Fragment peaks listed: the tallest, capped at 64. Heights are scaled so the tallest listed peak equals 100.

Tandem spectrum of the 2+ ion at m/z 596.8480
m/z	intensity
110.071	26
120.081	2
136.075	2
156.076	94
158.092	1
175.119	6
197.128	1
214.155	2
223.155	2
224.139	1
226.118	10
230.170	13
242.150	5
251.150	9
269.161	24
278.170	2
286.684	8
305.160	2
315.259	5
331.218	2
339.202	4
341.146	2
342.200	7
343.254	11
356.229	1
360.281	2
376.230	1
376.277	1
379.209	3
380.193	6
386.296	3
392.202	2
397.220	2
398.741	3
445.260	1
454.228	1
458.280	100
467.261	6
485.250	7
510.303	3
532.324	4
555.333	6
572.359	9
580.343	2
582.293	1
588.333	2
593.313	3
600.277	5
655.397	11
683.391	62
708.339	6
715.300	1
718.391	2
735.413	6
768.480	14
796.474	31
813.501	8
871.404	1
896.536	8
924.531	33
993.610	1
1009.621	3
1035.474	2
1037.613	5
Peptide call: (+229.16)-LDPQLQLH
Assignment confidence: 99%
Modified residues: a TMT 6/10/11-plex tag on the N-terminus
Formula: C51[13C]4H90N13[15N]O15
Error: -0.0 ppm
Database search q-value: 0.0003
Precursor neutral mass: 1191.681 Da
Order not shown by the fragments: none
Explained peaks:
110.071	26	H immonium
120.081	2	n/a
136.075	2	n/a
156.076	94	y1
158.092	1	n/a
175.119	6	n/a
197.128	1	n/a
214.155	2	int(QL-CO)
223.155	2	n/a
224.139	1	n/a
226.118	10	int(PQ)
230.170	13	tag ion
242.150	5	int(QL)
251.150	9	y2-H2O
269.161	24	y2
278.170	2	n/a
286.684	8	n/a
305.160	2	n/a
315.259	5	a1
331.218	2	n/a
339.202	4	int(PQL)
341.146	2	int(DPQ)
342.200	7	n/a
343.254	11	b1
356.229	1	n/a
360.281	2	n/a
376.230	1	n/a
376.277	1	n/a
379.209	3	y3-H2O
380.193	6	y3-NH3
386.296	3	n/a
392.202	2	n/a
397.220	2	y3
398.741	3	n/a
445.260	1	n/a
454.228	1	int(DPQL)
458.280	100	b2
467.261	6	int(PQLQ)
485.250	7	n/a
510.303	3	y4
532.324	4	n/a
555.333	6	b3
572.359	9	n/a
580.343	2	int(PQLQL)
582.293	1	n/a
588.333	2	parent-NH3²⁺
593.313	3	n/a
600.277	5	n/a
655.397	11	a4
683.391	62	b4
708.339	6	n/a
715.300	1	n/a
718.391	2	y6-NH3
735.413	6	y6
768.480	14	a5
796.474	31	b5
813.501	8	n/a
871.404	1	n/a
896.536	8	a6
924.531	33	b6
993.610	1	n/a
1009.621	3	a7
1035.474	2	n/a
1037.613	5	b7

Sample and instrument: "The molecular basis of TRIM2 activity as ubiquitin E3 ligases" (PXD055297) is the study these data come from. The study's record names Homo sapiens and Mus musculus. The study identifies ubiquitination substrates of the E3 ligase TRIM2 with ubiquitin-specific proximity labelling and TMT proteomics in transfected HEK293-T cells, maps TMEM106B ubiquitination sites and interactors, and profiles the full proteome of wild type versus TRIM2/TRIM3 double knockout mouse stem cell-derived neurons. Sample details: method: TMT isobaric labelling, high pH reversed-phase fractionation, nanoLC-MS/MS DDA; fraction: fraction 10. Peptides were produced with trypsin as the protease. For these spectra the fragmentation method was HCD.